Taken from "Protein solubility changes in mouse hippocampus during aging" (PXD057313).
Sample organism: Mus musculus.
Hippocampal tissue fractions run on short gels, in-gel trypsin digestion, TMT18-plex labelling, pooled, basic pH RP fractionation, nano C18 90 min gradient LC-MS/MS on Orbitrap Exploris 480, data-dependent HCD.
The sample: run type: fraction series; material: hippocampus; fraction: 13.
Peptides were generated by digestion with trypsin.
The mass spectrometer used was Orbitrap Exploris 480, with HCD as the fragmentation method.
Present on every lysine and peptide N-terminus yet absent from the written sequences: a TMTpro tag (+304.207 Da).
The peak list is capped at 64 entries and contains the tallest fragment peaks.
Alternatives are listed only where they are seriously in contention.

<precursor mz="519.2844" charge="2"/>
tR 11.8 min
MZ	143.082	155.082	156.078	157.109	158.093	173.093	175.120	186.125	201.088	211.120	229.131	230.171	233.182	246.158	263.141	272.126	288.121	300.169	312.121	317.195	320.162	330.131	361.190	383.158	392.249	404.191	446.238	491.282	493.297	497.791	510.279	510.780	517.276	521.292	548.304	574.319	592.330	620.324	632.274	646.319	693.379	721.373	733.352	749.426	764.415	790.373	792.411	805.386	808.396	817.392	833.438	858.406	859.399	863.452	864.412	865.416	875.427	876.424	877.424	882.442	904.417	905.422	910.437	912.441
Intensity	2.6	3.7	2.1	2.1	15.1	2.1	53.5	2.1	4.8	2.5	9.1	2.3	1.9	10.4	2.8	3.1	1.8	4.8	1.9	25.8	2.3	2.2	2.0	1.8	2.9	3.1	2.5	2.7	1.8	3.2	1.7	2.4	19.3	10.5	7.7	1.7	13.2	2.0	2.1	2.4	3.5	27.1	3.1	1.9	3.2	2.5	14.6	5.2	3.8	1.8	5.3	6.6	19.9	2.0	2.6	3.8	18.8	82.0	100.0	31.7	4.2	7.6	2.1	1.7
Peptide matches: {"SEAEAAR": "99%"}
Modifications: only the fixed ones; Elemental formula: C36[13C]7H73N11[15N]2O16; Monoisotopic mass: 1036.5474 Da; Share of listed intensity explained: 39%; Backbone bonds with an ion: 6 of 6; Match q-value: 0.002; Protein match: Plectin (Plec, Q9QXS1); Protein positions: 2226-2232; Protein's organism: Mus musculus; Order not shown by the fragments: none
Annotated peaks: 175.120 -> y1, 246.158 -> y2, 317.195 -> y3, 446.238 -> y4, 517.276 -> y5, 646.319 -> y6, 392.249 -> b1, 521.292 -> b2, 592.330 -> b3, 721.373 -> b4, 792.411 -> b5, 863.452 -> b6, 157.109 -> y1-H2O, 158.093 -> y1-NH3, 229.131 -> y2-NH3, 300.169 -> y3-NH3, 574.319 -> b3-H2O, 493.297 -> a2, 693.379 -> a4, 764.415 -> a5, 510.279 -> p-H2O++, 272.126 -> int(AEA), 312.121 -> int(EAE-H2O), 330.131 -> int(EAE)